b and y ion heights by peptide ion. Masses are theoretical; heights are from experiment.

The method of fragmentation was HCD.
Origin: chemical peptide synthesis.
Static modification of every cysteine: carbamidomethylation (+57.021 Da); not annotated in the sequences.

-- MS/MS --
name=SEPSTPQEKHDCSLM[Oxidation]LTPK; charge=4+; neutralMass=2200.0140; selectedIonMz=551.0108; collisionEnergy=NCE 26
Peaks
mz=662.320, int=1000, ion=y17+++
mz=217.082, int=189, ion=b2
mz=850.411, int=139, ion=y14++
mz=944.451, int=55, ion=y16++
mz=244.166, int=54, ion=y2
mz=900.935, int=52, ion=y15++
mz=629.969, int=38, ion=y16+++
mz=567.276, int=36, ion=y14+++
mz=600.959, int=32, ion=y15+++
mz=605.333, int=32, ion=y5
mz=492.735, int=27, ion=b9++
mz=609.286, int=20, ion=y10++
mz=673.334, int=18, ion=y11++
mz=147.113, int=10, ion=y1
mz=718.417, int=8, ion=y6
mz=345.213, int=6, ion=y3
mz=805.449, int=6, ion=y7
mz=965.479, int=6, ion=y8
mz=737.855, int=5, ion=y12++

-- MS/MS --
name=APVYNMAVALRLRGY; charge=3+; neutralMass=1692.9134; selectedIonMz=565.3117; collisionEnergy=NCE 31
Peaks
mz=713.885, int=1000, ion=y12++
mz=763.419, int=597, ion=y13++
mz=632.353, int=346, ion=y11++
mz=169.097, int=239, ion=b2
mz=811.945, int=99, ion=y14++
mz=575.332, int=89, ion=y10++
mz=268.166, int=76, ion=b3
mz=509.811, int=61, ion=y9++
mz=431.229, int=13, ion=b4
mz=474.293, int=11, ion=y8++
mz=424.759, int=10, ion=y7++
mz=545.272, int=8, ion=b5
mz=182.081, int=8, ion=y1
mz=508.288, int=5, ion=y4
mz=676.312, int=4, ion=b6
mz=239.103, int=3, ion=y2
mz=395.204, int=3, ion=y3
mz=389.240, int=2, ion=y6++
mz=848.510, int=2, ion=y7
mz=747.349, int=2, ion=b7

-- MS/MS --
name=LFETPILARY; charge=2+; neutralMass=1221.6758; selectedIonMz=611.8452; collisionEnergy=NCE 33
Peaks
mz=732.440, int=1000, ion=y6
mz=962.531, int=606, ion=y8
mz=261.160, int=347, ion=b2
mz=833.488, int=346, ion=y7
mz=366.724, int=126, ion=y6++
mz=522.303, int=115, ion=y4
mz=1109.599, int=108, ion=y9
mz=390.202, int=94, ion=b3
mz=635.388, int=68, ion=y5
mz=409.219, int=59, ion=y3
mz=491.250, int=37, ion=b4
mz=417.248, int=30, ion=y7++
mz=338.182, int=21, ion=y2
mz=182.081, int=19, ion=y1
mz=588.303, int=4, ion=b5
mz=318.197, int=3, ion=y5++
mz=701.387, int=3, ion=b6